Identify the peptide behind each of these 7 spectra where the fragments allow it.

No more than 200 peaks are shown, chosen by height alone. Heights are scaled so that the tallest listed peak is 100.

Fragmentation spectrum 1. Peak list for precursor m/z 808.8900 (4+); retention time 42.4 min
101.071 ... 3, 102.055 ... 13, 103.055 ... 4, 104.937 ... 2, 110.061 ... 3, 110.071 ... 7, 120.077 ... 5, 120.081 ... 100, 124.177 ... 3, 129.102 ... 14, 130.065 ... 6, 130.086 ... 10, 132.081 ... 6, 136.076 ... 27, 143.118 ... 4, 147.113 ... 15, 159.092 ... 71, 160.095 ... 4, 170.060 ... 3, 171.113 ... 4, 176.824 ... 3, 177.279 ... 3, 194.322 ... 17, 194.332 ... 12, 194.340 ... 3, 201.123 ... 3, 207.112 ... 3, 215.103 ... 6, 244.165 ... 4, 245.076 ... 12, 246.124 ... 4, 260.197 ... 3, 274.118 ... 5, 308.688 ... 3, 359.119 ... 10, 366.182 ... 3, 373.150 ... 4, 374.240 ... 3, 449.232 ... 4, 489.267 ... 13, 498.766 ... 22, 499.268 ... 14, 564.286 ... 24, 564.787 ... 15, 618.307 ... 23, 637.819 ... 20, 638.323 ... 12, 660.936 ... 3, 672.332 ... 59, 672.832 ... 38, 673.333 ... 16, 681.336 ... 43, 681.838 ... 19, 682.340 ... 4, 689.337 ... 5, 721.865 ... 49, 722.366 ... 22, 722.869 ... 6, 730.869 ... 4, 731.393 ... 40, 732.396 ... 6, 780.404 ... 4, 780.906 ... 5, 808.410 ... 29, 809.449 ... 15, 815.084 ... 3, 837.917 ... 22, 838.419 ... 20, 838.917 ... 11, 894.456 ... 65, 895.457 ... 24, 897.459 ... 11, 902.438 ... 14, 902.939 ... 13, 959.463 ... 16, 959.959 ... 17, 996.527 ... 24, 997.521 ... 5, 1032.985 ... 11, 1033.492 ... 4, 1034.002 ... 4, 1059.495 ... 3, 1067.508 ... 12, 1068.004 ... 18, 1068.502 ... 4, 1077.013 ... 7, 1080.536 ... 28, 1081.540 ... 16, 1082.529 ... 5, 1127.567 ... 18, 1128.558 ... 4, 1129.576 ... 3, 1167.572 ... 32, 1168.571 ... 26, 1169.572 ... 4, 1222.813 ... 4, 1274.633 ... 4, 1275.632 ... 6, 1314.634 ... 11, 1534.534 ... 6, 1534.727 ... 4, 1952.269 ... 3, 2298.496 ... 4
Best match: HIDREFVVMFSVVDENFSWYLEDNIK picked at isotope +1, good; else HIDREFVVMFSVVDEN[Deamidated]FSWYLEDNIK, speculative
Deamidation and a 13C precursor both add about 1 Da.
Modified residues: none
Cleavages seen: 19 of 25
Source protein: Ceruloplasmin (CP, P00450)
Order not shown by the fragments: H1-V7
Peak annotations for the first candidate: 102.06 E immonium, 110.07 H immonium, 120.08 F immonium, 129.10 y1-H2O, 130.09 y1-NH3, 136.08 Y immonium, 147.11 y1, 159.09 W immonium, 160.10 W immonium M+1, 215.10 int(VD), 245.08 int(DE), 246.12 int(SW-CO), 260.20 y2, 274.12 int(SW), 359.12 int(DEN), 374.24 y3, 449.23 b7^2, 489.27 y4, 498.77 b8^2, 499.27 b8^2 M+1, 564.29 b9^2, 564.79 b9^2 M+1, 618.31 y5, 637.82 b10^2, 638.32 b10^2 M+1, 672.33 b11-H2O^2, 672.83 b11-H2O^2 M+1, 673.33 b11-H2O^2 M+2, 681.34 b11^2, 681.84 b11^2 M+1, 682.34 b11^2 M+2, 721.87 b12-H2O^2, 722.37 b12-H2O^2 M+1, 722.87 b12-H2O^2 M+2, 730.87 b12^2, 731.39 y6, 732.40 y6 M+1, 780.40 b13^2, 780.91 b13^2 M+1, 837.92 b14^2, 838.42 b14^2 M+1, 838.92 b14^2 M+2, 894.46 y7, 895.46 y7 M+1, 897.46 b7, 902.44 b15^2, 902.94 b15^2 M+1, 959.46 b16^2, 959.96 b16^2 M+1, 996.53 b8, 1032.99 b17^2, 1033.49 b17^2 M+1, 1034.00 b17^2 M+2, 1067.51 b18-H2O^2, 1068.00 b18-NH3^2, 1068.50 b18-NH3^2 M+1, 1080.54 y8, 1081.54 y8 M+1, 1127.57 b9, 1167.57 y9, 1168.57 y9 M+1, 1169.57 y9 M+2, 1274.63 b10, 1275.63 b10 M+1, 1314.63 y10

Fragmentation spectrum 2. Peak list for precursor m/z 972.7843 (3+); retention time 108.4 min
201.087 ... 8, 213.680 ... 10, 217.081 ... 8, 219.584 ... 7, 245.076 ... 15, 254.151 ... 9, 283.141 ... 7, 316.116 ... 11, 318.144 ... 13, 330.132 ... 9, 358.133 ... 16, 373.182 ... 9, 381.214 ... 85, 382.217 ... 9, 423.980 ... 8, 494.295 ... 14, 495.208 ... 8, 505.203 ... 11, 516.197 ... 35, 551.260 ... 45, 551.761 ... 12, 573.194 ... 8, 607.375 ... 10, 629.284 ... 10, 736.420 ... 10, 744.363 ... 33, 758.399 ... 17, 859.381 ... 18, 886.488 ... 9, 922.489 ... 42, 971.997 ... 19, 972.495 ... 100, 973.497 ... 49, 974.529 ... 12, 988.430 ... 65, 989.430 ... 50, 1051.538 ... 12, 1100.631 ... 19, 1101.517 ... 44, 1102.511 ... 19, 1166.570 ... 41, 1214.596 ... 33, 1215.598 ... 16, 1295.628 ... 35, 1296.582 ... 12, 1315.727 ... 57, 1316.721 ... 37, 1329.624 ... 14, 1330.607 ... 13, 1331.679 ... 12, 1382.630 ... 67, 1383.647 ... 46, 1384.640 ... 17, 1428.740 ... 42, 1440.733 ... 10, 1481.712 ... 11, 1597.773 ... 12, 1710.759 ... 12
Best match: [Acetyl]-M[Oxidation]SFPETVDEILDVSEDEGEELISFK, good
Modified residues: acetylation on the N-terminus and oxidation on M1
Cleavages seen: 9 of 24
Source protein: Ankyrin-1 (ANK1, P16157)
Order not shown by the fragments: M1-D12, S14-E15, G18-E19, S23-K25
Peak annotations: 316.12 int(EGE), 381.21 y3, 382.22 y3 M+1, 494.30 y4, 607.38 y5, 736.42 y6, 922.49 y8, 1051.54 y9, 1166.57 y10, 1382.63 y12, 1481.71 y13

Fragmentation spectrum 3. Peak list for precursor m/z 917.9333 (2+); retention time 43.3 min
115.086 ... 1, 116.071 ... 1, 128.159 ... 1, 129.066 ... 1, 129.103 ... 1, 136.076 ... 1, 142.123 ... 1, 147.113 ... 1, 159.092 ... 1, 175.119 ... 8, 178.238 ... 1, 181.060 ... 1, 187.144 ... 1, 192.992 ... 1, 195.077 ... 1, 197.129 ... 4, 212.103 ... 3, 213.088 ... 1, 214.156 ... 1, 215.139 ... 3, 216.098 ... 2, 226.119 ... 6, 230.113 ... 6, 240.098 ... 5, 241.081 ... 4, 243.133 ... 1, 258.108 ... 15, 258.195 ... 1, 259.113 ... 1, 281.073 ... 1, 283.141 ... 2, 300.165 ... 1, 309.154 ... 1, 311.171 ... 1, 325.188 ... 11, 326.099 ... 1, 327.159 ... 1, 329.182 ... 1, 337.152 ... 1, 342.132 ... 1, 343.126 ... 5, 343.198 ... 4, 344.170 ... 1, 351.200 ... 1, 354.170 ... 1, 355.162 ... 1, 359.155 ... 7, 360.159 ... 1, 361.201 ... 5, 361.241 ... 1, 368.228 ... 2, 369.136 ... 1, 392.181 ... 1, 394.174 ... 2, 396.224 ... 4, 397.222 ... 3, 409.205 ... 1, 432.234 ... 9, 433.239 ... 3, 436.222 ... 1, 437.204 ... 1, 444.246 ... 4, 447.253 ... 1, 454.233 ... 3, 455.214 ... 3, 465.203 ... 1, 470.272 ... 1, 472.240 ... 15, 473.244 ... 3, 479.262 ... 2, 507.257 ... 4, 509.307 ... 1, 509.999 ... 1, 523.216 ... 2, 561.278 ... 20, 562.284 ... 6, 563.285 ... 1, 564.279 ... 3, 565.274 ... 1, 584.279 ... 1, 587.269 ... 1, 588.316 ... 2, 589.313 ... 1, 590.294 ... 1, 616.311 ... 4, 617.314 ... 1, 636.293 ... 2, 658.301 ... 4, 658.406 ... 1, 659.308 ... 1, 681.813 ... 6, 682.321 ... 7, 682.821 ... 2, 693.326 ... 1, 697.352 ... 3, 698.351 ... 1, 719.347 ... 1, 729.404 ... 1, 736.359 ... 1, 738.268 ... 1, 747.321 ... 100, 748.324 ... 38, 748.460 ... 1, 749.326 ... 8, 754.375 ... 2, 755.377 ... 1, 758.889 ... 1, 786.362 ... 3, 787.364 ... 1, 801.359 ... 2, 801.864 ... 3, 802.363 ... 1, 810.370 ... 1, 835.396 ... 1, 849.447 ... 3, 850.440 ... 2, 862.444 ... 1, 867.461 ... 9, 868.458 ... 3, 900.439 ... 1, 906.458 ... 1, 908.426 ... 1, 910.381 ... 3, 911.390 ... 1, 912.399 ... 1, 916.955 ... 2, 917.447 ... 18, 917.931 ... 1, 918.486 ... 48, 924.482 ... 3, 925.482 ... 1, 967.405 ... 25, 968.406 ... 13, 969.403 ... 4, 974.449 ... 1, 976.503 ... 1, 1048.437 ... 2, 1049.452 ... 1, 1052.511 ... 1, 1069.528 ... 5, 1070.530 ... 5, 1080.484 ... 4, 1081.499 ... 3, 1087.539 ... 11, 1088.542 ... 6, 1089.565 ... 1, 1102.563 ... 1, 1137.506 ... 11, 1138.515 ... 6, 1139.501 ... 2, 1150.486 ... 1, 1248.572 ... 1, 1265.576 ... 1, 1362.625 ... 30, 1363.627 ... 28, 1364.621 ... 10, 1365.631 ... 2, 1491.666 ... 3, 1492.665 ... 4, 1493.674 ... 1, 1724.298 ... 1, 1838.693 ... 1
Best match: ITQEPQGLGYWEAWR picked at isotope +1, good
Modified residues: none
Cleavages seen: 12 of 14
Source protein: Sperm acrosome membrane-associated protein 3 (SPACA3, Q8IXA5)
Order not shown by the fragments: I1-T2, P5-Q6
Peak annotations: 136.08 Y immonium, 159.09 W immonium, 175.12 y1, 187.14 a2, 197.13 b2-H2O, 215.14 b2, 283.14 int(PQG), 325.19 b3-H2O, 337.15 int(QEP-H2O), 343.20 b3, 344.17 y2-NH3, 355.16 int(QEP), 359.16 int(TQE), 360.16 int(TQE) M+1, 361.20 y2, 396.22 int(PQGL), 432.23 y3, 433.24 y3 M+1, 444.25 a4, 454.23 b4-H2O, 455.21 b4-NH3, 472.24 b4, 473.24 b4 M+1, 561.28 y4, 562.28 y4 M+1, 563.29 y4 M+2, 616.31 int(PQGLGY), 617.31 int(PQGLGY) M+1, 697.35 b6, 698.35 b6 M+1, 736.36 b7-H2O, 754.38 b7, 755.38 b7 M+1, 801.86 y13-NH3^2, 802.36 y13-NH3^2 M+1, 849.45 b8-H2O, 867.46 b8, 868.46 b8 M+1, 917.45 parent^2, 924.48 b9, 925.48 b9 M+1, 1069.53 b10-H2O, 1070.53 b10-H2O M+1, 1087.54 b10, 1088.54 b10 M+1, 1248.57 y10-NH3

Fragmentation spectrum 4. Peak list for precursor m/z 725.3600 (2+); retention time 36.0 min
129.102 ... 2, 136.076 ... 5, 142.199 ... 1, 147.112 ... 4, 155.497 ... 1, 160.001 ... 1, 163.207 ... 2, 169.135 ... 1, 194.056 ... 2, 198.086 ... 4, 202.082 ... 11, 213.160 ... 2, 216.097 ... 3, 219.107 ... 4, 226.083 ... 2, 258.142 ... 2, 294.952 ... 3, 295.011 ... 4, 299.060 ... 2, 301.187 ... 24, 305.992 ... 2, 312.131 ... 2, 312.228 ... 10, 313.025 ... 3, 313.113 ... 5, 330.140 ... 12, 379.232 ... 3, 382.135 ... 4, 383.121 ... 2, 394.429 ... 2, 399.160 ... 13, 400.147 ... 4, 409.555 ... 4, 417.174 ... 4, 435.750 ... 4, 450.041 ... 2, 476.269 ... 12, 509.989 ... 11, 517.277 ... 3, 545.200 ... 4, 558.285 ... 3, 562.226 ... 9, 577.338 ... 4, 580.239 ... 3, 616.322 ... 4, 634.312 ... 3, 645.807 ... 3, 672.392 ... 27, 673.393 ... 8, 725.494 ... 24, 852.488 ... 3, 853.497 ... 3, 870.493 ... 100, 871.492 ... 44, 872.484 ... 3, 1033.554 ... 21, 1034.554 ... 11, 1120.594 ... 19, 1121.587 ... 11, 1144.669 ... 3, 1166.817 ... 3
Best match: SNQSYPTPVTVEK, good
Modified residues: none
Cleavages seen: 7 of 12
Source protein: RCC1 and BTB domain-containing protein 2 (RCBTB2, O95199)
Order not shown by the fragments: S1-N2, P6-T7, P8-V9, T10-E12
Peak annotations: 129.10 y1-H2O, 136.08 Y immonium, 147.11 y1, 198.09 int(QS-H2O), 202.08 b2, 216.10 int(QS), 258.14 y2-H2O, 312.13 b3-H2O, 313.11 b3-NH3, 330.14 b3, 399.16 b4-H2O, 400.15 b4-NH3, 417.17 b4, 435.75 y8^2, 476.27 y4, 517.28 y9^2, 562.23 b5-H2O, 580.24 b5, 672.39 y6, 673.39 y6 M+1, 852.49 y8-H2O, 853.50 y8-H2O M+1, 870.49 y8, 871.49 y8 M+1, 1033.55 y9, 1034.55 y9 M+1, 1120.59 y10

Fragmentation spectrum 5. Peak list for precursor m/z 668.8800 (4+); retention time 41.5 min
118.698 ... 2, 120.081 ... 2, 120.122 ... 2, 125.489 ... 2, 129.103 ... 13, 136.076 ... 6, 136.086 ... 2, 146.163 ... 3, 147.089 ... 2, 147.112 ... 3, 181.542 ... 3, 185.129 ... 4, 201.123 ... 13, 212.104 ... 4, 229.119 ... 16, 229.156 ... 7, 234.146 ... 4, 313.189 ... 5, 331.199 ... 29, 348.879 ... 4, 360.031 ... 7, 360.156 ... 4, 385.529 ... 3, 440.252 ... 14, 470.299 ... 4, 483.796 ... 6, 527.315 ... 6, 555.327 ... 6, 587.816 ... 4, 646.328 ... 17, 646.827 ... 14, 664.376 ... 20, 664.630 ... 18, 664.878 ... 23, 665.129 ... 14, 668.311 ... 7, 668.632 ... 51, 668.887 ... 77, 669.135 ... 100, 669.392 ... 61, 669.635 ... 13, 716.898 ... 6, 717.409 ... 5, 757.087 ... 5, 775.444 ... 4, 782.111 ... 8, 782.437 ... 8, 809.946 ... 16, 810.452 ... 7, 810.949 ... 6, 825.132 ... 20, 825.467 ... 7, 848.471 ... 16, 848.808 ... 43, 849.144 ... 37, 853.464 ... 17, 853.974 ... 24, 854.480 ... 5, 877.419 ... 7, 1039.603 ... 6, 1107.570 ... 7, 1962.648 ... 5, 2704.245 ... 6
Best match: KAQGRVINVSSVGGRLAIVGGGYTPSK picked at isotope +1, fair
Peak annotations: 129.10 y1-H2O, 136.08 Y immonium, 147.11 y1, 234.15 y2, 313.19 y3-H2O, 331.20 y3, 440.25 y13^3, 483.80 b9^2, 527.32 b10^2, 664.38 parent-NH3^4, 664.63 parent-NH3^4 M+1, 664.88 parent-NH3^4 M+2, 665.13 parent-NH3^4 M+3, 668.63 parent^4, 668.89 parent^4 M+1, 669.14 parent^4 M+2, 669.39 parent^4 M+3, 716.90 y15^2, 782.11 y24^3, 809.95 y17^2, 810.45 y17^2 M+1, 810.95 y17^2 M+2, 848.47 y26^3, 848.81 y26^3 M+1, 849.14 y26^3 M+2, 853.46 y18^2

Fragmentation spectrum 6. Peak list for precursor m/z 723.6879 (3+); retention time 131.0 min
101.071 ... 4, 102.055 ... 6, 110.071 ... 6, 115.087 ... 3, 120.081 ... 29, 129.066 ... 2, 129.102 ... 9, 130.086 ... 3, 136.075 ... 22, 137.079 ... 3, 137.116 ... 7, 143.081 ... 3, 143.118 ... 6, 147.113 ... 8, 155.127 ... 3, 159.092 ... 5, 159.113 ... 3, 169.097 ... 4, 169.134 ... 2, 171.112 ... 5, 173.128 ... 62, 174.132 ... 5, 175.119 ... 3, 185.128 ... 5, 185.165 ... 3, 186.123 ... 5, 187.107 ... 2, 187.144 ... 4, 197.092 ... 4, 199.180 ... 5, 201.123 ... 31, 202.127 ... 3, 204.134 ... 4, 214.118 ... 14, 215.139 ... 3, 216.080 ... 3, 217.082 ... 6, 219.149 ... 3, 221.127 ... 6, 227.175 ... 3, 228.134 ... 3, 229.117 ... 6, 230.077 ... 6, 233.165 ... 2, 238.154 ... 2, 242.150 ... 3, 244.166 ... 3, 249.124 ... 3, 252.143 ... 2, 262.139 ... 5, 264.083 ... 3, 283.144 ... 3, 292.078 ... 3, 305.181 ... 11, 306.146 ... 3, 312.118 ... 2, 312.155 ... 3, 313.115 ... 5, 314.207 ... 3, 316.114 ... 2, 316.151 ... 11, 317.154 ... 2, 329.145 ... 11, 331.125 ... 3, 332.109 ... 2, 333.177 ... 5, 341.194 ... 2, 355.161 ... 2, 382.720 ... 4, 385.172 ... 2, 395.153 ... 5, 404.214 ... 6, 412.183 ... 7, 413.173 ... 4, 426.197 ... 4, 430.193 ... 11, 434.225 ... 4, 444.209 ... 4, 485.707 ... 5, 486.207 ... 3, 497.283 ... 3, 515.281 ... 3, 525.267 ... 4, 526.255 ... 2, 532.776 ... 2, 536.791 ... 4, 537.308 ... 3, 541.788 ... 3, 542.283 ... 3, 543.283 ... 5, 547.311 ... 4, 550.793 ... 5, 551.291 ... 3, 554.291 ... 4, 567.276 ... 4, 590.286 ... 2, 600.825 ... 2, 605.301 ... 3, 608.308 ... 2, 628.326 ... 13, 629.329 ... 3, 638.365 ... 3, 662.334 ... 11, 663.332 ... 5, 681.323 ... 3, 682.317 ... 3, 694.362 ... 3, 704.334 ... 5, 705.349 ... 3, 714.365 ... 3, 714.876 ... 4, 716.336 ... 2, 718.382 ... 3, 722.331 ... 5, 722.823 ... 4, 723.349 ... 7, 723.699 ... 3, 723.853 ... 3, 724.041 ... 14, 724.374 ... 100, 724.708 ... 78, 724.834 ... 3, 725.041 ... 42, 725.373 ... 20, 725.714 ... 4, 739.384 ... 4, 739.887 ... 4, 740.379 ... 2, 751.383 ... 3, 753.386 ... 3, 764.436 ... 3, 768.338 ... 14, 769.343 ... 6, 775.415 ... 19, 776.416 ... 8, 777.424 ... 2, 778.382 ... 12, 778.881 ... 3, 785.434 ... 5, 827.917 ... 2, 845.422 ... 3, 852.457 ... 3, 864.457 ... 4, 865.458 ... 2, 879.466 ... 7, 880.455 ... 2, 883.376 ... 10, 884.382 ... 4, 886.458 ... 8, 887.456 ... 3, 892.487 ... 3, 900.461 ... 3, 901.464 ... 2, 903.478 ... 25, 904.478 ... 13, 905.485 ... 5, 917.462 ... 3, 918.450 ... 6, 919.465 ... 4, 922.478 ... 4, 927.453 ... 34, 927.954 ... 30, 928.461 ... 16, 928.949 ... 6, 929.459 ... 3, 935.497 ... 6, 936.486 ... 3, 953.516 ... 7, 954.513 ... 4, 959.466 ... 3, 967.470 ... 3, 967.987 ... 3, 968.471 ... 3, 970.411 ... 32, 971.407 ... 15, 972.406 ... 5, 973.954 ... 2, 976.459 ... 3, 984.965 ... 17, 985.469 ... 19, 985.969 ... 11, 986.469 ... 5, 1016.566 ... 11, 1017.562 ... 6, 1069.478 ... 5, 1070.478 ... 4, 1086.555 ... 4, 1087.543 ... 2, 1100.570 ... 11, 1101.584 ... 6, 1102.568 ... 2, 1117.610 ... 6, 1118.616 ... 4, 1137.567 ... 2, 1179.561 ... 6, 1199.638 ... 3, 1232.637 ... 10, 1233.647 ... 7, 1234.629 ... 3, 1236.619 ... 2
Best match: SLDPSRPVTFVSN[Deamidated]SNYAADK, firm
Modified residues: deamidation on N13
Cleavages seen: 13 of 19
Source protein: Beta-glucuronidase (GUSB, P08236)
Order not shown by the fragments: S1-L2, P4-P7, T9-F10, N13-S14
Peak annotations: 115.09 int(AA-CO), 120.08 F immonium, 129.10 y1-H2O, 130.09 y1-NH3, 136.08 Y immonium, 137.08 Y immonium M+1, 143.08 int(AA), 147.11 y1, 159.11 int(VS-CO), 169.10 int(VS-H2O), 173.13 a2, 174.13 a2 M+1, 187.11 int(VS), 201.12 b2, 202.13 b2 M+1, 221.13 int(TF-CO), 229.12 int(LD), 249.12 int(TF), 262.14 y2, 306.15 int(YAA), 316.15 b3, 317.15 b3 M+1, 333.18 y3, 341.19 int(PSR), 404.21 y4, 485.71 y9^2, 486.21 y9^2 M+1, 541.79 b10-H2O^2, 542.28 b10-NH3^2, 550.79 b10^2, 551.29 b10^2 M+1, 567.28 y5, 638.37 int(PSRPVT), 681.32 y6, 753.39 b7, 852.46 b8, 883.38 y8, 884.38 y8 M+1, 918.45 y17-H2O^2, 927.45 y17^2, 927.95 y17^2 M+1, 928.46 y17^2 M+2, 935.50 b9-H2O, 936.49 b9-NH3, 970.41 y9, 971.41 y9 M+1, 972.41 y9 M+2, 976.46 y18-NH3^2, 984.97 y18^2, 985.47 y18^2 M+1, 985.97 y18^2 M+2, 986.47 y18^2 M+3, 1069.48 y10, 1070.48 y10 M+1, 1100.57 b10, 1199.64 b11

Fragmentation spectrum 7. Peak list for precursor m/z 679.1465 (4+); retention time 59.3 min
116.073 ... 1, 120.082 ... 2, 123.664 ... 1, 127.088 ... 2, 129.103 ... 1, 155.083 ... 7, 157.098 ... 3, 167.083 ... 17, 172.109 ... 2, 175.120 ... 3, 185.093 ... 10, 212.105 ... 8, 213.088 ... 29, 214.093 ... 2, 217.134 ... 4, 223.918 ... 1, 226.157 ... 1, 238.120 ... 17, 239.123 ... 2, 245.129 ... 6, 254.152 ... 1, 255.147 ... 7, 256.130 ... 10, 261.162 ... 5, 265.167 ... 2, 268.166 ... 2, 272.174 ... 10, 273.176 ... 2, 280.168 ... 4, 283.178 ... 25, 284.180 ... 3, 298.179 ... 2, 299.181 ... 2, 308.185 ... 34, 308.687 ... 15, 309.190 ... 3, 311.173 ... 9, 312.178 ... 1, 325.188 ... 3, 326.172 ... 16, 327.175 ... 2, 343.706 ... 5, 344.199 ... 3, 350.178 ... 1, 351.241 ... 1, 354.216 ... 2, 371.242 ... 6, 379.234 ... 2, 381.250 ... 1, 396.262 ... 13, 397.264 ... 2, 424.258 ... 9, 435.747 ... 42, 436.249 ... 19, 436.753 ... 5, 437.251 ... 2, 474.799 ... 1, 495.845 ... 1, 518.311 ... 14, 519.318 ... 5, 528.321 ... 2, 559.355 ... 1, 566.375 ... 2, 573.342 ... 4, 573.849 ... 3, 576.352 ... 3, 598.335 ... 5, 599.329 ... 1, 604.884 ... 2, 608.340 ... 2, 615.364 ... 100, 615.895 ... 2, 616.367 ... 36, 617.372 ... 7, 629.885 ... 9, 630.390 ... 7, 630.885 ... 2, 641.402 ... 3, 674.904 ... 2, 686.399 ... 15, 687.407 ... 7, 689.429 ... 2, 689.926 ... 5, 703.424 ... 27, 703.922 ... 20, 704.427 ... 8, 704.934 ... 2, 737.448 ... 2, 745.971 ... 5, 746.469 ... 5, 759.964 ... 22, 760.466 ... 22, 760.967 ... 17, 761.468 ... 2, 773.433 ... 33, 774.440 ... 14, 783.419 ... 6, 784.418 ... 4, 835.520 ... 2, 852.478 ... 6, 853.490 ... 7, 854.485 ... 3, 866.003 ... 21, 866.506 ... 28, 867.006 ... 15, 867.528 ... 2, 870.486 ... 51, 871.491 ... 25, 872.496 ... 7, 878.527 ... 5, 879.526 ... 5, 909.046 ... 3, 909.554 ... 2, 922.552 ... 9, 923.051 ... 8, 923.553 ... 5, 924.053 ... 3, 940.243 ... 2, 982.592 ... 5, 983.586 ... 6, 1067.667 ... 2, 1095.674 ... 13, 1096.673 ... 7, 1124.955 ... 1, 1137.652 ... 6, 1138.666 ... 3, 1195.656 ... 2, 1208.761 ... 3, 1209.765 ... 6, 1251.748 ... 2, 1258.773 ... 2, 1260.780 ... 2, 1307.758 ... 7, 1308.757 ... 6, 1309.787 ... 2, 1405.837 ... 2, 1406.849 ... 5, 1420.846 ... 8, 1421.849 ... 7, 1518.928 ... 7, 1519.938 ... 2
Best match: GPGVLGIQRPGLLFLPDLPSAPFVPR, firm
Modified residues: none
Cleavages seen: 18 of 25
Source protein: Aspartate beta-hydroxylase domain-containing protein 1 (ASPHD1, Q5U4P2)
Order not shown by the fragments: G1-P2, G6-R9, P10-L12, P16-D17
Peak annotations: 120.08 F immonium, 127.09 a2, 129.10 int(GV-CO), 155.08 b2, 157.10 int(GV), 167.08 int(PS-H2O), 175.12 y1, 185.09 int(PS), 212.11 b3, 213.09 int(PD), 214.09 int(PD) M+1, 217.13 int(PF-CO), 238.12 int(PSA-H2O), 239.12 int(PSA-H2O) M+1, 245.13 int(PF), 254.15 int(PGV), 255.15 y2-NH3, 256.13 int(PSA), 261.16 int(LF), 268.17 int(PGL), 272.17 y2, 273.18 y2 M+1, 280.17 int(LPS-H2O), 283.18 a4, 284.18 a4 M+1, 298.18 int(LPS), 308.19 y5^2, 308.69 y5^2 M+1, 309.19 y5^2 M+2, 311.17 b4, 312.18 b4 M+1, 326.17 int(LPD), 327.18 int(LPD) M+1, 343.71 y6^2, 344.20 int(PFV), 354.22 y3-NH3, 371.24 y3, 381.25 int(PGLL), 396.26 a5, 397.26 a5 M+1, 424.26 b5, 435.75 y8^2, 436.25 y8^2 M+1, 436.75 y8^2 M+2, 437.25 y8^2 M+3, 518.31 y4, 519.32 y4 M+1, 528.32 int(PGLLF), 573.34 b12^2, 576.35 b7-H2O, 598.34 y11^2, 615.36 y5, 616.37 y5 M+1, 617.37 y5 M+2, 629.89 b13^2, 630.39 b13^2 M+1, 641.40 int(PGLLFL), 686.40 y6, 687.41 y6 M+1, 703.42 b14^2, 703.92 b14^2 M+1, 704.43 b14^2 M+2, 704.93 b14^2 M+3, 759.96 b15^2, 760.47 b15^2 M+1, 760.97 b15^2 M+2, 761.47 b15^2 M+3, 773.43 y7, 774.44 y7 M+1, 852.48 y8-H2O, 866.00 b17^2, 866.51 b17^2 M+1, 867.01 b17^2 M+2, 870.49 y8, 871.49 y8 M+1, 872.50 y8 M+2, 878.53 b9, 879.53 b9 M+1, 922.55 b18^2, 923.05 b18^2 M+1, 923.55 b18^2 M+2, 924.05 b18^2 M+3, 983.59 y9, 1195.66 y11, 1251.75 y23^2, 1258.77 b13, 1405.84 b14, 1518.93 b15, 1519.94 b15 M+1

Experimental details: Derived from Homo sapiens. For digestion, trypsin was used. Tandem mass spectra were obtained by HCD.